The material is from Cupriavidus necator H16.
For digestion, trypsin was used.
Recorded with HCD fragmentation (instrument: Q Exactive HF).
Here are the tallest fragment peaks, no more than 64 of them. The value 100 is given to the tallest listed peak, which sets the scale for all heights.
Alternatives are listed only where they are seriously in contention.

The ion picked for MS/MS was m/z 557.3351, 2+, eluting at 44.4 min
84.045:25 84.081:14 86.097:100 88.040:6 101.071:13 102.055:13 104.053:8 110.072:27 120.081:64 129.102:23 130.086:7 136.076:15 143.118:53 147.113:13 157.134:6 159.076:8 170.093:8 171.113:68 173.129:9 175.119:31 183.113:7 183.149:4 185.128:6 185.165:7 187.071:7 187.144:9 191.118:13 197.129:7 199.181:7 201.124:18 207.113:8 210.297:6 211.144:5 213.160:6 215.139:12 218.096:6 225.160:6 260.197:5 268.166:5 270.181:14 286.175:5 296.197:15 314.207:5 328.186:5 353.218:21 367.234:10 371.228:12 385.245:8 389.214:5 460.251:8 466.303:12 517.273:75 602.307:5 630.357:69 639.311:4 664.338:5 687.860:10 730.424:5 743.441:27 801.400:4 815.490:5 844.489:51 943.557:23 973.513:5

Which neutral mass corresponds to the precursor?
Neutral mass = 2 × (m/z − 1.00728) = 1112.656 Da.

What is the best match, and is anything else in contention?
AVVTLIGAVDR
Chance of being right: 99%

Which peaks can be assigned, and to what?
86.097 Imm-L/I
88.040 Imm-D
143.118 a2
171.113 b2
173.129 internal-VT-CO
175.119 y1
183.113 internal-VT-H2O
187.144 internal-TL-CO
197.129 internal-TL-H2O
201.124 internal-VT
215.139 internal-TL
270.181 b3
296.197 internal-VTL-H2O
314.207 internal-VTL
353.218 b4-H2O
371.228 b4
385.245 internal-TLIG
389.214 y3
460.251 y4
466.303 b5-H2O
517.273 y5
630.357 y6
743.441 y7
844.489 y8
943.557 y9

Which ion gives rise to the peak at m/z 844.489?
m/z 844.489 is assigned as y8, that is, the last 8 residues (TLIGAVDR), charge 1+.

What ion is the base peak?
Peak m/z 86.097 -> Imm-L/I: the immonium ion of leucine or isoleucine.

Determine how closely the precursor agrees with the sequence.
The error is +0.3 ppm, given a calculated m/z of 557.3350.